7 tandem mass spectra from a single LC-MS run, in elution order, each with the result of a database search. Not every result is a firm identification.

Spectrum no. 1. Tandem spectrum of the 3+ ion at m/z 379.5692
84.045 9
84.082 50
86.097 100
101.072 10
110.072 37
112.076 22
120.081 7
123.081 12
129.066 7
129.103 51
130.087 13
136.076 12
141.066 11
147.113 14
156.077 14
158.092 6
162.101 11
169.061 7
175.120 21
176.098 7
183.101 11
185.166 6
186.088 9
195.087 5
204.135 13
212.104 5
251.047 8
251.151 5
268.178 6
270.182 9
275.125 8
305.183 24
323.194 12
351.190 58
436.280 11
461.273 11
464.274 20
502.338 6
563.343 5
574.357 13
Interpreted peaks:
84.08,K-NH3 immonium
86.10,L/I immonium
110.07,H immonium
129.10,y1-H2O
130.09,y1-NH3
147.11,y1
176.10,b3++
195.09,int(GH)
204.14,y2
251.15,int(HL)
270.18,int(LK[Formyl])
305.18,y3
323.19,a3
351.19,b3
436.28,a4
461.27,y4
464.27,b4
563.34,b5
574.36,y5
Proposed peptides:
  RGHLVLK[Formyl]TGK (prob. 90%)
Calculated mass: 1135.6826 Da
Protein: Peptidoglycan-associated protein (pal, A0A0K2GHI3)

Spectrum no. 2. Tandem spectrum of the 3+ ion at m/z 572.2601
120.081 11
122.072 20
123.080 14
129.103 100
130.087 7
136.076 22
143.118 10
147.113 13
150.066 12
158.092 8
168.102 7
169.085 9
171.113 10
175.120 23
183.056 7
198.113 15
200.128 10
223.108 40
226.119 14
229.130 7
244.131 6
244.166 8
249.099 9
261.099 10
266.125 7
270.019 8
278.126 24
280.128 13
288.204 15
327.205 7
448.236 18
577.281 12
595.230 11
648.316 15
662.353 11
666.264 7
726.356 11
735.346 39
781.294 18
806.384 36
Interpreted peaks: none
Proposed peptides: unidentified

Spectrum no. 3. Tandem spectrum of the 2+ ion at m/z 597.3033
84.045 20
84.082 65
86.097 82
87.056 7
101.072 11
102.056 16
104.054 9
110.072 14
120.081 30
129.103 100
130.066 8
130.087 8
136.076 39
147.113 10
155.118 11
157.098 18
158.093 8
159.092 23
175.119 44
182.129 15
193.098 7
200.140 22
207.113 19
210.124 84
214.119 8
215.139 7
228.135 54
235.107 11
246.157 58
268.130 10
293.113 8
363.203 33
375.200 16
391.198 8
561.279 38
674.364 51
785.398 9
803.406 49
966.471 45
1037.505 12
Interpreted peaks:
84.05,E-H2O immonium
84.08,K-NH3 immonium
86.10,L/I immonium
102.06,E immonium
129.10,a1
136.08,Y immonium
157.10,b1
158.09,y1-NH3
159.09,W immonium
175.12,y1
200.14,a2
207.11,int(AY-CO)
210.12,b2-H2O
228.14,b2
235.11,int(AY)
246.16,y2
293.11,int(YE)
363.20,a3
375.20,y3
391.20,b3
561.28,y4
674.36,y5
785.40,y6-H2O
803.41,y6
966.47,y7
1037.51,y8
Proposed peptides:
  [Formyl]-KAYELWEAR (prob. 85%)
  something unlisted (prob. 15%)
Calculated mass: 1192.5877 Da
Protein: DUF2934 domain-containing protein (NITMOv2_3827, A0A0K2GGZ9)

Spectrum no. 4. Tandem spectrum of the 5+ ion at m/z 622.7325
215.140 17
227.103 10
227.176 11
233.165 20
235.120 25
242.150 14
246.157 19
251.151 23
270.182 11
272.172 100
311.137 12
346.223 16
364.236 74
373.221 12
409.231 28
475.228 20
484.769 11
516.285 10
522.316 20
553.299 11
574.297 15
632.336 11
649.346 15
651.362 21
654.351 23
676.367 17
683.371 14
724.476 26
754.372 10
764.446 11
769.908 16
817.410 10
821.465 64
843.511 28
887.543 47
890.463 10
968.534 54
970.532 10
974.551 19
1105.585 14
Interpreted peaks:
227.18,b2
235.12,int(HP)
251.15,int(LH)
272.17,y2
346.22,b3-H2O
364.24,b3
409.23,y3
484.77,y8++
522.32,y4
553.30,y9++
632.34,y11++
651.36,y5
764.45,y6
821.47,y7
968.53,y8
1105.59,y9
Proposed peptides:
  LLHPSQYEWTHNLLIASHFGLELHPR as its M+1 isotope (prob. 85%)
  something unlisted (prob. 15%)
Calculated mass: 3107.6094 Da
Protein: Uncharacterized protein (NITMOv2_1004, A0A0K2G8Z6)

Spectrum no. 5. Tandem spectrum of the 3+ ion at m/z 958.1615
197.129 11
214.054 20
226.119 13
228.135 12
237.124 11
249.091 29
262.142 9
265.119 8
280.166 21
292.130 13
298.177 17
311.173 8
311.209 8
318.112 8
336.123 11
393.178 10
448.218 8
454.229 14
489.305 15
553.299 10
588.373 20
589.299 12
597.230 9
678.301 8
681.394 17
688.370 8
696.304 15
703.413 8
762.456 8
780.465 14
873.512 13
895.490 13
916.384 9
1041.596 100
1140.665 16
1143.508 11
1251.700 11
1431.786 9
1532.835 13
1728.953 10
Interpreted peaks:
197.13,int(PV)
226.12,int(PAG)
228.14,int(IN)
237.12,int(TY-CO)
249.09,b2
262.14,y2
265.12,int(TY)
280.17,int(PVT-H2O)
292.13,int(YQ)
298.18,int(PVT)
311.17,int(NPV)
318.11,b3-H2O
336.12,b3
393.18,int(TYQ)
448.22,int(SFNV)
454.23,int(PAGID)
489.31,y4
553.30,int(PAGIDV)
588.37,y5
589.30,int(PVTYQ)
597.23,b5
688.37,int(PVTYQV)
696.30,b6
873.51,y8
916.38,b8
1041.60,y10
1140.67,y11
1143.51,b10
1251.70,y12-NH3
1431.79,y13
1532.84,y14
1728.95,y16
Proposed peptides:
  TM[Oxidation]SFNVGYINPVTYQVPAGIDVKVDK as its M+1 isotope (prob. 98%)
Calculated mass: 2870.4524 Da
Protein: Large ribosomal subunit protein uL6 (rplF, A0A0K2G9V7)

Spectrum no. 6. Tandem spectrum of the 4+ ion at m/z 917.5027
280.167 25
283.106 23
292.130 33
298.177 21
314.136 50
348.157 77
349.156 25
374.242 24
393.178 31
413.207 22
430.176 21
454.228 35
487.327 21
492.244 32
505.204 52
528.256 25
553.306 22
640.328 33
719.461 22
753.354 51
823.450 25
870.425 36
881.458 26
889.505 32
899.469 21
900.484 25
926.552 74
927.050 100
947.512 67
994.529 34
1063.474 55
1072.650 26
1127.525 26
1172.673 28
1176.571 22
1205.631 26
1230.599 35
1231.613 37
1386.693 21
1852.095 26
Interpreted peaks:
292.13,a3
374.24,y3
487.33,y4
926.55,y17++
927.05,y17++ M+1
1072.65,y9
1127.53,b10
1852.10,y17
Proposed peptides:
  TMSFNVGYINPVTYQVPAGIDVKVDKQTIINIK as its M+1 isotope (prob. 55%)
  something unlisted (prob. 45%)

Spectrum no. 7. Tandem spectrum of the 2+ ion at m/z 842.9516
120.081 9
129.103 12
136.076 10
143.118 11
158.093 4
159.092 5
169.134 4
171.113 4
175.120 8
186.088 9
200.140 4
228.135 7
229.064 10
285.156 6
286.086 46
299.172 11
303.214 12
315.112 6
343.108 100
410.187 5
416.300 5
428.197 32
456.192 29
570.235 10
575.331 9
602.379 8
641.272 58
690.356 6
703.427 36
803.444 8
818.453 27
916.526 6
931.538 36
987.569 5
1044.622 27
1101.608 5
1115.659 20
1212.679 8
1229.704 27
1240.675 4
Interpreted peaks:
129.10,y1-H2O
143.12,int(GI-CO)
158.09,int(NA-CO)
159.09,W immonium
171.11,int(GI)
186.09,int(NA)
200.14,int(IN-CO)
228.14,int(IN)
229.06,b2
285.16,int(GIN)
286.09,b3
299.17,int(INA)
303.21,y2
315.11,a4
343.11,b4
416.30,y3
428.20,a5
456.19,b5
570.24,b6
602.38,y4
641.27,b7
703.43,y5
818.45,y6
931.54,y7
1044.62,y8
1115.66,y9
1212.68,y10-NH3
1229.70,y10
Proposed peptides:
  MN[Ammonia-loss]GGINALLDTWIRK (prob. 70%)
  something unlisted (prob. 30%)

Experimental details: This sample is of Nitrospira moscoviensis origin. Sample details: strain: M-1; genome: NZ_CP011801.1; material: cells; medium: NOB mineral salts medium with nitrite; setting: membrane bioreactor, steady state; extract: membrane protein fraction (DDM solubilised). Protease for the digest: trypsin. The mass spectrometer used for acquisition was Q Exactive.